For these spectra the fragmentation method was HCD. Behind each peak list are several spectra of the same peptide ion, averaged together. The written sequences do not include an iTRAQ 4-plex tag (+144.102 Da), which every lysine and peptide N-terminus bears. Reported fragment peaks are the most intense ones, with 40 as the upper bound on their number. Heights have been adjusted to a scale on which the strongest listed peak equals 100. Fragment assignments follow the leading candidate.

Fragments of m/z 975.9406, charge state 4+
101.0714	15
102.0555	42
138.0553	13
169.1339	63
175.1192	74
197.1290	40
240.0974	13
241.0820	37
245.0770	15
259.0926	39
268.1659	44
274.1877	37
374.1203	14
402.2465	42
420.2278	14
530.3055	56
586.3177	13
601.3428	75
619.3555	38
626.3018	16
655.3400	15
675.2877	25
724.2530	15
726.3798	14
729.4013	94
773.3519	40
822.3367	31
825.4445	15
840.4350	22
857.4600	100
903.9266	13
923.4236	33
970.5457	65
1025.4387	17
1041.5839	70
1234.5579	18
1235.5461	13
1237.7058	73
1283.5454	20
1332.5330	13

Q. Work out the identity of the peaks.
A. 101.0714: imm Q, 102.0555: imm E, 169.1339: PV-28 internal, 175.1192: y1, 197.1290: PV internal, 241.0820: EE-18 internal, 245.0770: ED internal, 259.0926: EE internal, 268.1659: PVA internal, 274.1877: y2, 374.1203: EED internal, 402.2465: y3, 530.3055: y4, 586.3177: b4, 601.3428: y5, 619.3555: y11^2, 655.3400: b5-98, 675.2877: b12-98^2, 726.3798: b6-98, 729.4013: y6, 822.3367: b14-18^2, 825.4445: b7-98, 840.4350: y7-17, 857.4600: y7, 923.4236: b7, 970.5457: y8, 1041.5839: y9, 1234.5579: b11-98, 1235.5461: b11-98+i, 1237.7058: y11, 1283.5454: b22-98^2, 1332.5330: b11

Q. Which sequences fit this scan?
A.
1) RGNNS(+79.97)AVGS(+79.97)NADLTIEEDEEEEPVALQQAQQVR	probable, 95%

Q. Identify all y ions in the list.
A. y1, y2, y3, y4, y5, y6, y7, y8, y9 and y11.

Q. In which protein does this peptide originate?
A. Caveolae-associated protein 2 (Cavin2, Q63918), residues 355 to 387.

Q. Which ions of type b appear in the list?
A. b4, b7 and b11.

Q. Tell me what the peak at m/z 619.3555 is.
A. Peak m/z 619.3555 -> y11^2: the last 11 residues (PVALQQAQQVR), charge 2+.